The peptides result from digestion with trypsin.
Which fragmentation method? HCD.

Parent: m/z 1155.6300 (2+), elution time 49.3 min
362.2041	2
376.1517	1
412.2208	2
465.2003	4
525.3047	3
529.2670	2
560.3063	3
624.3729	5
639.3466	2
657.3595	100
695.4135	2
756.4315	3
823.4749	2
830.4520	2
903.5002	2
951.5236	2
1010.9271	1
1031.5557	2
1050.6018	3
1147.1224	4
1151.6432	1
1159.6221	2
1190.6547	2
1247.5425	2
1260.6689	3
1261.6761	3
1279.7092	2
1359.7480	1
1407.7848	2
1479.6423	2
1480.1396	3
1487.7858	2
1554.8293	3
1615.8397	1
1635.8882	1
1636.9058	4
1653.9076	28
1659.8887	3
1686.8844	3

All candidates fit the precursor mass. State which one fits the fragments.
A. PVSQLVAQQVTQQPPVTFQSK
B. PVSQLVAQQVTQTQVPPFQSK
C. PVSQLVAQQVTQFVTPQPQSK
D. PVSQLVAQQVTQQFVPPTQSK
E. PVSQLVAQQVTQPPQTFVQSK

Selected: D, PVSQLVAQQVTQQFVPPTQSK.

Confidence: near certain, 99%
Interpreted peaks:
ion	m/z
y3+	362.2041
b4+	412.2208
b5+	525.3047
y5+	560.3063
b6+	624.3729
y6-H2O+	639.3466
y6+	657.3595
b7+	695.4135
y7+	756.4315
b8+	823.4749
y8+	903.5002
b9+	951.5236
y9+	1031.5557
b10+	1050.6018
p-NH3++	1147.1224
b11+	1151.6432
y10+	1159.6221
y11+	1260.6689
b12-H2O+	1261.6761
b12+	1279.7092
y12+	1359.7480
b13+	1407.7848
y13+	1487.7858
b14+	1554.8293
y14+	1615.8397
b15-H2O+	1635.8882
b15+	1653.9076
y15+	1686.8844